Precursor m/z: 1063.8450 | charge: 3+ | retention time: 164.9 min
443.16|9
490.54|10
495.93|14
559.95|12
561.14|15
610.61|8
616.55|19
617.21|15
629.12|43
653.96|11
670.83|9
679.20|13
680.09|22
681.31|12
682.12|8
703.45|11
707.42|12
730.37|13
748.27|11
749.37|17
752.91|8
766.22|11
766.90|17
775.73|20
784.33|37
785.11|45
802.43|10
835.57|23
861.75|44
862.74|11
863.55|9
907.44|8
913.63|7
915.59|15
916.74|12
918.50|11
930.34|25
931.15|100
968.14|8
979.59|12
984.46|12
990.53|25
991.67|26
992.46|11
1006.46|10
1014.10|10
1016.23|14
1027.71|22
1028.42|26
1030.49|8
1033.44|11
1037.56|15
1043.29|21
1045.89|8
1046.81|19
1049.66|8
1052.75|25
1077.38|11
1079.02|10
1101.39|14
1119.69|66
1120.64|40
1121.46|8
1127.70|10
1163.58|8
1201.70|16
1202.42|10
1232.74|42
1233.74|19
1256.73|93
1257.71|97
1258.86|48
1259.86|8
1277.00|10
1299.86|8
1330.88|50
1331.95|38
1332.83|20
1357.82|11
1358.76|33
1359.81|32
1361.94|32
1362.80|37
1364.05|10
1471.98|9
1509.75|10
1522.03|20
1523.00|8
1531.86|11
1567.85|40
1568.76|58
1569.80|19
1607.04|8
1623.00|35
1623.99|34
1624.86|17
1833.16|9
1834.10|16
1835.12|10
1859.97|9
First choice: [+229.1629]-FIEELEELEC[+57.0215]TPLTPEDLTEEMHR (very strong)
Modifications: a TMT 6/10/11-plex tag on the N-terminus and carbamidomethylation on C10; Error: +1.1 ppm; Share of listed intensity explained: 33%; Bond coverage: 14 of 23; Species: Paratrimastix pyriformis; Precursor neutral mass: 3188.513 Da; Order taken from the database: F1-I2, E3-L5, P12-L13, T19-R24
Ion assignments:
802.43  y(6)
915.59  y(7)
1030.49  y(8)
1256.73  y(10)
629.12  y(10)++
1357.82  y(11)
1567.85  y(13)
784.33  y(13)++
610.61  y(15)+++
979.59  y(16)++
490.54  b(2)
861.75  b(5)
990.53  b(6)
1119.69  b(7)
1232.74  b(8)
1361.94  b(9)
1522.03  b(10)
1623.00  b(11)
1833.16  b(13)
1016.23  b(15)++
862.74  b(5) 13C
1120.64  b(7) 13C
1233.74  b(8) 13C
1523.00  b(10) 13C
1623.99  b(11) 13C

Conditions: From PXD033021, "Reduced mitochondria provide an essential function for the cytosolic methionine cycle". The sample analysed here came from Paratrimastix pyriformis. Sample conditions: material: cells; tmt channels: differential centrifugation subcellular fractions (LOPIT). The digesting enzyme was trypsin. Acquired on Orbitrap Fusion with CID. Fragment masses are of low resolution, good to about 0.5 m/z.